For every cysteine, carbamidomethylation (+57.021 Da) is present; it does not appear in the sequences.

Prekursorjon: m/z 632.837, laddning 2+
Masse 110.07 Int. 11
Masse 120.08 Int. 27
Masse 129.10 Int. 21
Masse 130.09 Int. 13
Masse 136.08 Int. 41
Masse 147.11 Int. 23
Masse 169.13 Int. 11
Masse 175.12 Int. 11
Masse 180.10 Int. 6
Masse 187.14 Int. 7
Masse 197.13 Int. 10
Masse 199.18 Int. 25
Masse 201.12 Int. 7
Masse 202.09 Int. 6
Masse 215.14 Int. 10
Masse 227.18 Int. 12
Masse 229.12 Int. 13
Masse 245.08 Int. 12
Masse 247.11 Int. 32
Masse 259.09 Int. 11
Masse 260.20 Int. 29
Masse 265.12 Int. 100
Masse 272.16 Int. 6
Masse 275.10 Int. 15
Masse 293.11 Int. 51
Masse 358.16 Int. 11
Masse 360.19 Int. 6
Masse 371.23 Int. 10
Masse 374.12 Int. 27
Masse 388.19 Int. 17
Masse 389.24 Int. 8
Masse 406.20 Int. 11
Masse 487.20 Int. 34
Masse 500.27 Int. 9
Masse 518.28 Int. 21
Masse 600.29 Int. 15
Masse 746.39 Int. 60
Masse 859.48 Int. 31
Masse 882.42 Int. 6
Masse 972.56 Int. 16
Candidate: EYLILDEEIK [tentative]; EYLILDEELK [tentative]
Interpreted peaks (best match):
a2 265.12
y6 746.39
b2 293.11
Imm-Y 136.08
int LDEE 487.20
y7 859.48
y2 260.20
int DEE 374.12
int LI-CO 199.18
y1 147.11
y1-H2O 129.10
y4 518.28
b3-H2O 388.19
y8 972.56
b2-H2O 275.10
int LD 229.12
y1-NH3 130.09
int DE 245.08
int LI 227.18
int EE 259.09
int LDE 358.16
b3 406.20
y3-H2O 371.23
y4-H2O 500.27
y3 389.24
int LD-CO 201.12

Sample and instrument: The study covers Spodoptera frugiperda and Trichoplusia ni. Experimental condition: strain: Sf21; material: cells; extract: tryptic peptides, high pH reversed-phase prefractionated; method: MaxQuant Andromeda peak list, HCD FTMS. The peptides come from proteins digested with trypsin. Fragment m/z values are singly charged equivalents where a charge could be assigned, and as recorded otherwise.